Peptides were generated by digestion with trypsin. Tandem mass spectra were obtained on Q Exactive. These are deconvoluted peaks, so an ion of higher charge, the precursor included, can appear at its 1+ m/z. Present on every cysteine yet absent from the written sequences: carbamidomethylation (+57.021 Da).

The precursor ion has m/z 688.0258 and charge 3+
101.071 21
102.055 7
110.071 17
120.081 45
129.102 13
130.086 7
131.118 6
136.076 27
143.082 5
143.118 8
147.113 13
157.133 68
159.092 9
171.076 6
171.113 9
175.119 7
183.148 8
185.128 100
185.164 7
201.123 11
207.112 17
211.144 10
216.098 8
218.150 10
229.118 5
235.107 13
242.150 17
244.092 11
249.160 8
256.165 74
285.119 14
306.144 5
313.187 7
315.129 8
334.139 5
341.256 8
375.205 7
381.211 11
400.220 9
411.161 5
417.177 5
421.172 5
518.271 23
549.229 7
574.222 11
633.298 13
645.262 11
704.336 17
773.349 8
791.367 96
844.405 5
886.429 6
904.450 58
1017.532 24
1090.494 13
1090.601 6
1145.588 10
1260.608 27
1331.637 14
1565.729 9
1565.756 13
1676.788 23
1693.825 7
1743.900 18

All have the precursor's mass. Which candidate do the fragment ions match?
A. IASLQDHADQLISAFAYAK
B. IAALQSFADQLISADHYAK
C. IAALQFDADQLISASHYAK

B fits best.

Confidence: confident
Peak labels: [(147.11, "y1 +K"), (218.15, "y2 +A"), (381.21, "y3 +Y"), (518.27, "y4 +H"), (633.30, "y5 +D"), (704.34, "y6 +A"), (791.37, "y7 +S"), (904.45, "y8 +I"), (1017.53, "y9 +L"), (1145.59, "y10 +Q"), (1260.61, "y11 +D"), (1565.76, "y14 +SFA"), (1693.83, "y15 +Q"), (185.13, "b2 +IA"), (256.17, "b3 +A"), (129.10, "y1-H2O"), (130.09, "y1-NH3"), (201.12, "y2-NH3"), (773.35, "y7-H2O"), (1676.79, "y15-NH3"), (157.13, "a2"), (143.08, "internal AA"), (207.11, "internal SF-CO"), (216.10, "internal QS"), (235.11, "internal SF"), (242.15, "internal LQ"), (244.09, "internal DQ"), (306.14, "internal SFA"), (313.19, "internal ALQ"), (315.13, "internal ADQ"), (334.14, "internal FAD"), (400.22, "internal ALQS"), (411.16, "internal SADH"), (421.17, "internal SFAD"), (101.07, "imm(Q)"), (110.07, "imm(H)"), (120.08, "imm(F)"), (136.08, "imm(Y)")]